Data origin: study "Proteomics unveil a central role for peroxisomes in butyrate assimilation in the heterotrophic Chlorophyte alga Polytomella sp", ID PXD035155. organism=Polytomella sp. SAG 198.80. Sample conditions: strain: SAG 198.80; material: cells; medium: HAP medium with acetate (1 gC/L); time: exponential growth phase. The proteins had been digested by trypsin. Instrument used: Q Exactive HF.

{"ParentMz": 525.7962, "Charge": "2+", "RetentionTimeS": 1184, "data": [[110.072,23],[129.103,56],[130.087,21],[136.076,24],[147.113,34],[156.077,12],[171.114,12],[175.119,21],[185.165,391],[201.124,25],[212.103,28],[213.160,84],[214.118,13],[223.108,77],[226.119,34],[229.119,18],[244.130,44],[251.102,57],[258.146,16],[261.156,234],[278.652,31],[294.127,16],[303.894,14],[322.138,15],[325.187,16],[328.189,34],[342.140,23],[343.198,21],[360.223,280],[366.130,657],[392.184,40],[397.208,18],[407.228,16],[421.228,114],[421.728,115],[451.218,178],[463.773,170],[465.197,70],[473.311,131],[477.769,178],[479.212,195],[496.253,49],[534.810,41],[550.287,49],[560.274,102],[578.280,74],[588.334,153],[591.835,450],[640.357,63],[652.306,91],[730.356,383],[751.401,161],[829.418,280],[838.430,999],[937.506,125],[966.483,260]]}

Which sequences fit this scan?
LVSYDIVNK
Estimated confidence: 0.99
Alternative assignments: none close

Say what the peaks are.
  147.113 y1
  261.156 y2
  360.223 y3
  473.311 y4
  588.334 y5
  751.401 y6
  838.430 y7
  937.506 y8
  213.160 b2
  578.280 b5
  129.103 y1-18
  130.087 y1-17
  244.130 y2-17
  343.198 y3-17
  560.274 b5-18
  185.165 a2
  550.287 a5
  201.124 int DI-28
  214.118 int VN
  223.108 int SY-28
  229.119 int DI
  251.102 int SY
  328.189 int DIV
  366.130 int SYD
  392.184 int YDI
  465.197 int VSYD
  479.212 int SYDI
  136.076 imm(Y)

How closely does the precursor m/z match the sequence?
The computed m/z is 525.7951; the error is therefore +2.0 ppm.

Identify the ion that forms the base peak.
The annotation at m/z 838.430 is y7, which stands for the last 7 residues (SYDIVNK), charge 1+.

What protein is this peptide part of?
Uncharacterized protein (PPAR00522_LOCUS9605, A0A7S0UZ16, Polytomella parva), residues 114 to 122.

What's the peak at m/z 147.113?
The peak at m/z 147.113 is the ion y1, which here means the last residue (K), charge 1+.